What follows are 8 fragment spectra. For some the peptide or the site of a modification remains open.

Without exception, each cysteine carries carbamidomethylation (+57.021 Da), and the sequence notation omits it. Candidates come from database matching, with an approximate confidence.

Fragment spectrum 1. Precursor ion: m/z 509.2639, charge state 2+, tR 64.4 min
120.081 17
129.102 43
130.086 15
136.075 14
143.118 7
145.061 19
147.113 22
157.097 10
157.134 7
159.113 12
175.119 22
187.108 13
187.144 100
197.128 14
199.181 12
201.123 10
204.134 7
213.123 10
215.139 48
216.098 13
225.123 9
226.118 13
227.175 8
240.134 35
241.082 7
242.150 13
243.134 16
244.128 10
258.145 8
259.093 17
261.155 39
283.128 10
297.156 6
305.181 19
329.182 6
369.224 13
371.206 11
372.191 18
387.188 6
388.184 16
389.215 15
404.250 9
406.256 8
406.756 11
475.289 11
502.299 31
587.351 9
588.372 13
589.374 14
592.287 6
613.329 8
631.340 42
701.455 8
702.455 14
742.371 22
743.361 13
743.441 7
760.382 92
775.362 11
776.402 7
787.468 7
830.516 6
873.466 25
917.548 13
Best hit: [Carbamyl]-TIEELQNK
Chance of being right: 90%
Other possibilities: -
Ion assignments:
- 129.102: y(1)-H2O
- 130.086: y(1)-NH3
- 145.061: b(1)
- 147.113: y(1)
- 240.134: b(2)-H2O
- 244.128: y(2)-NH3
- 258.145: b(2)
- 261.155: y(2)
- 371.206: y(3)-H2O
- 372.191: y(3)-NH3
- 387.188: b(3)
- 389.215: y(3)
- 502.299: y(4)
- 613.329: y(5)-H2O
- 631.340: y(5)
- 742.371: y(6)-H2O
- 743.361: y(6)-NH3
- 760.382: y(6)
- 873.466: y(7)

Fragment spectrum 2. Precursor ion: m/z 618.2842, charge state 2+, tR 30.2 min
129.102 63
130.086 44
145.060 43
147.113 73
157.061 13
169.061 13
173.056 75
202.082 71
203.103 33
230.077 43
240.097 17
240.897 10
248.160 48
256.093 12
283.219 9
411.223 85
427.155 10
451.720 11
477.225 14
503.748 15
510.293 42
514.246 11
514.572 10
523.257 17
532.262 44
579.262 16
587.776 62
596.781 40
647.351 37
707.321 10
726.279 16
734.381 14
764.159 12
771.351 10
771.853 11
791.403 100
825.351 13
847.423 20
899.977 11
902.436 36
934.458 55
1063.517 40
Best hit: [Carbamyl]-EGSQGSHVYTK
Chance of being right: 90%
Other possibilities: -
Ion assignments:
- 129.102: y(1)-H2O
- 130.086: y(1)-NH3
- 145.060: a(1)
- 147.113: y(1)
- 173.056: b(1)
- 202.082: a(2)
- 230.077: b(2)
- 248.160: y(2)
- 411.223: y(3)
- 427.155: b(4)-H2O
- 451.720: y(8)-NH3 2+
- 503.748: y(9) 2+
- 510.293: y(4)
- 523.257: y(10)-H2O 2+
- 532.262: y(10) 2+
- 647.351: y(5)
- 726.279: b(7)
- 734.381: y(6)
- 791.403: y(7)
- 825.351: b(8)
- 902.436: y(8)-NH3
- 1063.517: y(10)

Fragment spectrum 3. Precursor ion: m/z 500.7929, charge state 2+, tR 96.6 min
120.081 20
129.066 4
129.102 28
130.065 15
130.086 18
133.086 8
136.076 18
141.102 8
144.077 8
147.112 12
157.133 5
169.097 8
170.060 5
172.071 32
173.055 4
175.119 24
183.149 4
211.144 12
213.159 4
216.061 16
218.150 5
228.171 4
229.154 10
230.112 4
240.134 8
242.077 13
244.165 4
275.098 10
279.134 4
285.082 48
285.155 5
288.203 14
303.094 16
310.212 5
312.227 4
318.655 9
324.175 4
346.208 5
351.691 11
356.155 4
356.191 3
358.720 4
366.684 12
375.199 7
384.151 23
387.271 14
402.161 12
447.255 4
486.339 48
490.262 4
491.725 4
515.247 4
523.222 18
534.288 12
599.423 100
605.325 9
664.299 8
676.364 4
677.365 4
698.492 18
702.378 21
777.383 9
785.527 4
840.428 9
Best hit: [Carbamyl]-GDSVIVVLR
Chance of being right: 90%
Other possibilities: -
Ion assignments:
- 175.119: y(1)
- 213.159: int. VI
- 216.061: b(2)
- 275.098: a(3)
- 285.082: b(3)-H2O
- 288.203: y(2)
- 303.094: b(3)
- 312.227: int. VIV
- 384.151: b(4)-H2O
- 387.271: y(3)
- 402.161: b(4)
- 486.339: y(4)
- 515.247: b(5)
- 599.423: y(5)
- 698.492: y(6)
- 785.527: y(7)

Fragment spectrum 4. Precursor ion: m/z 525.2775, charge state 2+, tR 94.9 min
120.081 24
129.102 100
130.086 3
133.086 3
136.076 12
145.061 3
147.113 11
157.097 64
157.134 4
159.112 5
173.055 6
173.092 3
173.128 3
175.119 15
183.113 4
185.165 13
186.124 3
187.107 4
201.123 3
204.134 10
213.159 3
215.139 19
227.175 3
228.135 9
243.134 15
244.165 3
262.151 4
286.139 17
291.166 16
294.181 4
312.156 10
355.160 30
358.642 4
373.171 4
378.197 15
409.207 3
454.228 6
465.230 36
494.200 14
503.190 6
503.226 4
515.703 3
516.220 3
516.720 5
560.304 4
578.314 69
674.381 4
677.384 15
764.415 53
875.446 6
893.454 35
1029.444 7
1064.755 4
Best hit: [Carbamyl]-IESVLSSSGK
Chance of being right: 90%
Other possibilities: -
Ion assignments:
- 129.102: a(1)
- 130.086: y(1)-NH3
- 145.061: int. SG
- 147.113: y(1)
- 157.097: b(1)
- 173.128: int. LS-CO
- 183.113: int. LS-H2O
- 185.165: int. VL-CO
- 186.124: y(2)-H2O
- 187.107: y(2)-NH3
- 201.123: int. LS
- 204.134: y(2)
- 213.159: int. VL
- 286.139: b(2)
- 291.166: y(3)
- 355.160: b(3)-H2O
- 373.171: b(3)
- 378.197: y(4)
- 454.228: b(4)-H2O
- 465.230: y(5)
- 560.304: y(6)-H2O
- 578.314: y(6)
- 677.384: y(7)
- 764.415: y(8)
- 875.446: y(9)-H2O
- 893.454: y(9)

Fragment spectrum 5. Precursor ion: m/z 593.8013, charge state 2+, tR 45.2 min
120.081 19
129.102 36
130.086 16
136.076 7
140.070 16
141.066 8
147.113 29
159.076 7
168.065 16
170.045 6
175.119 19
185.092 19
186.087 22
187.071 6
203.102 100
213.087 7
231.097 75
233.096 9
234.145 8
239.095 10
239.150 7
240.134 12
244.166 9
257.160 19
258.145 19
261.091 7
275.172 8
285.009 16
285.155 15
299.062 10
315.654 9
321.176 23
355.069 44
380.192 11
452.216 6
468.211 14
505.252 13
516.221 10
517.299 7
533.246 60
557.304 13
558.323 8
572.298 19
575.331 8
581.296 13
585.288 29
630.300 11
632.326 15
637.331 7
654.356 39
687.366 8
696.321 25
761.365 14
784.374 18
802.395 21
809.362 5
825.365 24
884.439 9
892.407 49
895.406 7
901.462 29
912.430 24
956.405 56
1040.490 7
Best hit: [Carbamyl]-RDFAPPGQQK
Chance of being right: 75%
Other possibilities: -
Ion assignments:
- 120.081: immonium F
- 129.102: y(1)-H2O
- 130.086: y(1)-NH3
- 147.113: y(1)
- 257.160: y(2)-H2O
- 258.145: y(2)-NH3
- 275.172: y(2)
- 315.654: b(5) 2+
- 380.192: int. PPGQ
- 505.252: a(4)
- 516.221: b(4)-NH3
- 533.246: b(4)
- 557.304: y(5)
- 585.288: precursor-NH3 2+
- 630.300: b(5)
- 637.331: y(6)-NH3
- 654.356: y(6)
- 784.374: b(7)
- 884.439: a(8)
- 895.406: b(8)-NH3
- 912.430: b(8)
- 1040.490: b(9)

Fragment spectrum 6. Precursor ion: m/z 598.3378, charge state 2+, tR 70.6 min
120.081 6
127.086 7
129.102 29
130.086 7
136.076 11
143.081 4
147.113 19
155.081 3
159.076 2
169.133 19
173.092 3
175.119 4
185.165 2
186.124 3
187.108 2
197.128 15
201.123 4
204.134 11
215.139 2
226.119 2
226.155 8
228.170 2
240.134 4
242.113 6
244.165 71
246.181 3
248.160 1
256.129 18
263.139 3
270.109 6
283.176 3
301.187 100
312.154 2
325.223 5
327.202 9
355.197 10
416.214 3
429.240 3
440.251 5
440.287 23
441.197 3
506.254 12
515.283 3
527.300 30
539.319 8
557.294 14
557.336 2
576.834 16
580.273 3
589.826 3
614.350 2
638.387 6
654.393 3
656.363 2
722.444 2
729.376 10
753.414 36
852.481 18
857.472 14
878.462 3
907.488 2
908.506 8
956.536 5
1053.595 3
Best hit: [Carbamyl]-VPVKDVVDPGK
Chance of being right: 90%
Other possibilities: -
Ion assignments:
- 129.102: y(1)-H2O
- 130.086: y(1)-NH3
- 143.081: b(1)
- 147.113: y(1)
- 186.124: y(2)-H2O
- 187.108: y(2)-NH3
- 204.134: y(2)
- 240.134: b(2)
- 270.109: int. DPG
- 283.176: y(3)-H2O
- 301.187: y(3)
- 312.154: int. VDP
- 325.223: int. PVK
- 416.214: y(4)
- 429.240: y(8) 2+
- 440.251: int. PVKD
- 515.283: y(5)
- 527.300: y(10) 2+
- 539.319: int. PVKDV
- 589.826: precursor-NH3 2+
- 614.350: y(6)
- 638.387: int. PVKDVV
- 729.376: y(7)
- 857.472: y(8)
- 878.462: b(8)-NH3
- 956.536: y(9)
- 1053.595: y(10)

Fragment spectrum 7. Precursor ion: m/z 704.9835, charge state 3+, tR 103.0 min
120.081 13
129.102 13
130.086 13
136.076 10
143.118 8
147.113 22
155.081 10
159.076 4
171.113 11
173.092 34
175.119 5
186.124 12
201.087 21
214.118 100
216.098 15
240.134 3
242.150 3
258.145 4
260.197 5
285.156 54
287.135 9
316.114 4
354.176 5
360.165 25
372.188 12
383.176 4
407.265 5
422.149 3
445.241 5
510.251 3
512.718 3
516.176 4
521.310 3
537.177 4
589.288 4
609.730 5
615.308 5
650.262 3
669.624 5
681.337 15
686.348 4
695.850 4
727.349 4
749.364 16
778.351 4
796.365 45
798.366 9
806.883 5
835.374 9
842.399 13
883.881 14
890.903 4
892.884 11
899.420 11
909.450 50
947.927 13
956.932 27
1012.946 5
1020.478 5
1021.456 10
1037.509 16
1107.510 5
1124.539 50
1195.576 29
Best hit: AEDNADTLALVFEAPNQEK + a calcium ion in place of two protons (+37.947 Da) (site open)
Chance of being right: 90%
Other possibilities: -
Ion assignments:
- 120.081: immonium F
- 129.102: y(1)-H2O
- 130.086: y(1)-NH3
- 147.113: y(1)
- 173.092: a(2)
- 201.087: b(2)
- 258.145: y(2)-H2O
- 316.114: b(3)
- 615.308: y(5)
- 686.348: y(6)
- 749.364: y(13) 2+
- 798.366: y(14)-NH3 2+
- 806.883: y(14) 2+
- 842.399: y(15) 2+
- 890.903: y(16)-NH3 2+
- 899.420: y(16) 2+
- 947.927: y(17)-H2O 2+
- 956.932: y(17) 2+
- 1012.946: y(18)-NH3 2+
- 1021.456: y(18) 2+

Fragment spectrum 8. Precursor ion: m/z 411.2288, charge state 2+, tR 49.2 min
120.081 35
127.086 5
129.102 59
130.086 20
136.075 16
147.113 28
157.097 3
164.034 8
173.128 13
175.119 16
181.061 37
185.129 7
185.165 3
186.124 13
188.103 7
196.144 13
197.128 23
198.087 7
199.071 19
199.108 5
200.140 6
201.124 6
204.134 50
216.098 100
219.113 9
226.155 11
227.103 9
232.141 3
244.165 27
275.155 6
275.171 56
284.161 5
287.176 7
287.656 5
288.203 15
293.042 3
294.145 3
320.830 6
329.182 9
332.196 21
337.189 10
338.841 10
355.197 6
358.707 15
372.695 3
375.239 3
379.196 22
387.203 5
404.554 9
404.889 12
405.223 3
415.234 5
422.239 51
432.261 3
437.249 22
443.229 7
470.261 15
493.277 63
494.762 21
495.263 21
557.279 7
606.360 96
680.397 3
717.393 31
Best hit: [Carbamyl]-LATAQFK
Chance of being right: 50%
Other possibilities: -
Ion assignments:
- 120.081: immonium F
- 129.102: a(1)
- 130.086: y(1)-NH3
- 147.113: y(1)
- 157.097: b(1)
- 200.140: a(2)
- 329.182: b(3)
- 422.239: y(3)
- 493.277: y(4)

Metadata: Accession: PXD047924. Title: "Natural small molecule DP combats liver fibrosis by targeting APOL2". Taxon: Homo sapiens. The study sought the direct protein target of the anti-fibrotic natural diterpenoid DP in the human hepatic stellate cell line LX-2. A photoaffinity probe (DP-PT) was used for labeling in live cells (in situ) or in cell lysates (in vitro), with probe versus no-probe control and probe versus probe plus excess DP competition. The sample: strain: LX-2; material: hepatic stellate cells (live-cell labeling); comparison: 10 µM DP-PT probe versus no-probe control. Proteolysis was carried out with trypsin. Instrument: Q Exactive (fragmentation by HCD).